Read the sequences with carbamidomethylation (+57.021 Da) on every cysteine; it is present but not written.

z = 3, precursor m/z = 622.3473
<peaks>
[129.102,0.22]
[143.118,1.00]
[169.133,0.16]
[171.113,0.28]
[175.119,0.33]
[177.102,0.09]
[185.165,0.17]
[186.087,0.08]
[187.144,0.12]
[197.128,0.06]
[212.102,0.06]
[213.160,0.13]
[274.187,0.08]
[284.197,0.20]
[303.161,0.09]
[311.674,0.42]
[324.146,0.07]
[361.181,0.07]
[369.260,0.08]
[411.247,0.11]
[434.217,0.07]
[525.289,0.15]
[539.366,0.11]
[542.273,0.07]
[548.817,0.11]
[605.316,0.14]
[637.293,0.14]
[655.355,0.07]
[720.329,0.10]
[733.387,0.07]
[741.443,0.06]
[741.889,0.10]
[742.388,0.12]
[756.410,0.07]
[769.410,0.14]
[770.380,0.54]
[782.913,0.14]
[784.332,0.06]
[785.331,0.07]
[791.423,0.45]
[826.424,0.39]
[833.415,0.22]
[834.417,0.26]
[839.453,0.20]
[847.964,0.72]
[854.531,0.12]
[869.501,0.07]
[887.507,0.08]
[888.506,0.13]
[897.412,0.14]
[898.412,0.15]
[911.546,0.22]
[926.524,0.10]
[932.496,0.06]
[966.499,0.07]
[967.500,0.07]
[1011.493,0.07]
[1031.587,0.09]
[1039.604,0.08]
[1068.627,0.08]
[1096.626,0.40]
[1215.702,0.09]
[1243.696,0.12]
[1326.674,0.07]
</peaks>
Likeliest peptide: GIIVRPFAGQGFPNHVR, 99%
PTMs: none
Theoretical neutral mass: 1864.0220 Da
Share of listed intensity explained: 66%
Measured neutral mass: 1864.020 Da
Labelled peaks: a2 143.118 | b2 171.113 | y1 175.119 | int. IV-CO 185.165 | int. GQ 186.087 | int. PN 212.102 | int. IV 213.160 | y2 274.187 | b3 284.197 | y5-NH3++ 303.161 | y5++ 311.674 | int. IVR 369.260 | y3 411.247 | y4 525.289 | b5 539.366 | b11++ 548.817 | y5-NH3 605.316 | y13++ 741.889 | y13++ iso1 742.388 | y6 769.410 | y14-NH3++ 782.913 | y14++ 791.423 | y7 826.424 | y15-NH3++ 839.453 | y15++ 847.964 | b8 854.531 | b9 911.546 | b10 1039.604 | a11 1068.627 | b11 1096.626 | a12 1215.702 | b12 1243.696 | y12 1326.674
Apparently also in the isolation window: AAIRDENPVLM[+15.9949]FEGER (3+), giving y3 361.181 | y5 637.293 | b7 770.380 | y6 784.332 | y7 897.412 | b9 966.499

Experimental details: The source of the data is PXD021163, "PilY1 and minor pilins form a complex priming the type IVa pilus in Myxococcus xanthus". Derived from Myxococcus xanthus DK 1622. Sample conditions: strain: DK1622 derivative. Cleaved with trypsin. Measurements were performed with Q Exactive as the instrument.